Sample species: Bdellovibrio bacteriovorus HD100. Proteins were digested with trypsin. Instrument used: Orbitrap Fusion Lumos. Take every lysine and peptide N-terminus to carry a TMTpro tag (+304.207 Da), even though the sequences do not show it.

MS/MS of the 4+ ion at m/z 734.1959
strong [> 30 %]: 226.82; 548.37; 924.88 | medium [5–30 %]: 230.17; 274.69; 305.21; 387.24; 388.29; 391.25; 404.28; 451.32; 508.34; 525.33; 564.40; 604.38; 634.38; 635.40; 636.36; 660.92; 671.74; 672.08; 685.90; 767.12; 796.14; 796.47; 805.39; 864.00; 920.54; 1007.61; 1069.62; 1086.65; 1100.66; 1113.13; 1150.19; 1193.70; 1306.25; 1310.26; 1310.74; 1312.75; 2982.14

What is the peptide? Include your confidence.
{"VLKEELPRPTELWVSPK": 0.99}

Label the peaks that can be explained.
- y2, 548.37
- y3, 635.40
- y1, 451.32
- b13++, 1100.66
- y2++, 274.69
- b14+++, 767.12
- b15+++ M+1, 796.47
- b12++, 1007.61
- b12+++, 672.08
- b6++, 660.92
- b14++, 1150.19
- y5, 920.54
- b11+++, 634.38
- b15++, 1193.70
- b1, 404.28
- b15+++, 796.14
- intact tag, 305.21
- b8+++, 525.33
- y12++, 864.00
- b5++, 604.38

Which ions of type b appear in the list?
b1, b5, b6, b8, b11, b12, b13, b14 and b15.

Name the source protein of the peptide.
Probable phosphoglycerate mutase (Bd1254, Q6MNJ9), residues 36 to 52.

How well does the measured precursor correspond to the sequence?
A theoretical m/z of 734.1966 puts the error at -0.9 ppm.

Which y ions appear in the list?
y1, y2, y3, y5 and y12.